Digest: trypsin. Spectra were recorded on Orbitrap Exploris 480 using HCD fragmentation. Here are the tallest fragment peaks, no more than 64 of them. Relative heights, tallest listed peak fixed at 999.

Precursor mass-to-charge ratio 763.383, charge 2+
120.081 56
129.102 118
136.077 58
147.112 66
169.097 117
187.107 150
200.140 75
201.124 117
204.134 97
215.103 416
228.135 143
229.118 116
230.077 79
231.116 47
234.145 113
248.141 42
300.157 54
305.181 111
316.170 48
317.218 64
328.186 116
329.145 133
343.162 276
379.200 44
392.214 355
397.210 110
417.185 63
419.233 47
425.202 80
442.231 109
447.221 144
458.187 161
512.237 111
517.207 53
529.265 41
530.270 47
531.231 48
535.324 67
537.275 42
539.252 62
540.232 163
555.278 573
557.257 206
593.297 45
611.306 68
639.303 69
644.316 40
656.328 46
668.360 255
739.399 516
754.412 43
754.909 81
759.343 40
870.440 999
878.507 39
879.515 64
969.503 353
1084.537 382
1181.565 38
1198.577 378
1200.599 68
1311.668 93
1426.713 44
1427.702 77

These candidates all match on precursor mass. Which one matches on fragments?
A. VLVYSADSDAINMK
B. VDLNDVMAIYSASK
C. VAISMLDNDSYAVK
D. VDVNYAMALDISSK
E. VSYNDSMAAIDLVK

B (VDLNDVMAIYSASK).

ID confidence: near certain, 99%
Annotated peaks: 147.112 = y1 | 234.145 = y2 | 305.181 = y3 | 392.214 = y4 | 555.278 = y5 | 668.360 = y6 | 739.399 = y7 | 870.440 = y8 | 969.503 = y9 | 1084.537 = y10 | 1198.577 = y11 | 1311.668 = y12 | 215.103 = b2 | 328.186 = b3 | 442.231 = b4 | 557.257 = b5 | 656.328 = b6 | 129.102 = y1-H2O | 537.275 = y5-H2O | 1181.565 = y11-NH3 | 425.202 = b4-NH3 | 539.252 = b5-H2O | 540.232 = b5-NH3 | 639.303 = b6-NH3 | 187.107 = a2 | 529.265 = a5 | 200.140 = internal-LN-CO | 201.124 = internal-DL-CO | 228.135 = internal-LN | 229.118 = internal-DL | 230.077 = internal-ND | 231.116 = internal-VM | 316.170 = internal-MAI | 329.145 = internal-NDV | 343.162 = internal-DLN | 458.187 = internal-DLND | 136.077 = immonium Y